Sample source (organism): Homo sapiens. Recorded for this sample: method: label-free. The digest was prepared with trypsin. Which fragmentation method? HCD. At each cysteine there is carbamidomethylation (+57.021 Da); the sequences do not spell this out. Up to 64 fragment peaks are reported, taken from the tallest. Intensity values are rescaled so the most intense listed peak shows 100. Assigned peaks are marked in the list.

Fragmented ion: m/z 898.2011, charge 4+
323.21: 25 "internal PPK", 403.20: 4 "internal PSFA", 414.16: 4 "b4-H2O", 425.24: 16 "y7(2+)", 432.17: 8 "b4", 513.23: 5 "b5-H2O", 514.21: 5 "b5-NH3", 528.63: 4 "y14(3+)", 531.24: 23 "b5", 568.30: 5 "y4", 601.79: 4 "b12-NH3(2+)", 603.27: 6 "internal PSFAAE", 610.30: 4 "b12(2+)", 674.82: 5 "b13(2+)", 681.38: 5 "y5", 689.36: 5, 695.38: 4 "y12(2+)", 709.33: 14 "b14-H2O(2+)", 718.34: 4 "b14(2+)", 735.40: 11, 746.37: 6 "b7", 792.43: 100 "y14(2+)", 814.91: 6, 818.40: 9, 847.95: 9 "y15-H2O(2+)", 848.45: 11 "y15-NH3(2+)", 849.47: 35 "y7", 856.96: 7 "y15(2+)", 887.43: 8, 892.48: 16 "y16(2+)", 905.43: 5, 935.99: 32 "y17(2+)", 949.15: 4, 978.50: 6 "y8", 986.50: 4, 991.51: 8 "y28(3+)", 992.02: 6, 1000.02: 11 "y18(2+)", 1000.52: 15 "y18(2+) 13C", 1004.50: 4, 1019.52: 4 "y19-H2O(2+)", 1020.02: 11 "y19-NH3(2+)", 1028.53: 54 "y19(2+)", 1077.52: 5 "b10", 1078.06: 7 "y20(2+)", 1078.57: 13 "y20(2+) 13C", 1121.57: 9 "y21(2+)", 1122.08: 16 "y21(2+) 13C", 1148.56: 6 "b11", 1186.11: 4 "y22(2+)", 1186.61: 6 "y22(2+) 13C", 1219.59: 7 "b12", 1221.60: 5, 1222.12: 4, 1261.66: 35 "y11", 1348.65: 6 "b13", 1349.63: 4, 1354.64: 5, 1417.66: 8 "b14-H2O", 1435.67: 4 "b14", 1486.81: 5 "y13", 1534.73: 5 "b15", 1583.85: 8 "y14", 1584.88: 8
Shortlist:
1. TDTNVSKPSFAAESVGQSAEPPKPSVEPALQQHR - 0.99
PTMs: none; Elemental formula: C154H245N45O54; Monoisotopic mass: 3588.7809 Da; Intensity explained: 88%; Bonds covered: 22 of 33; Protein's organism: Homo sapiens; Order not fixed by the main ion series: T1-N4, P8-F10, P24-V26, P28-A29, Q31-R34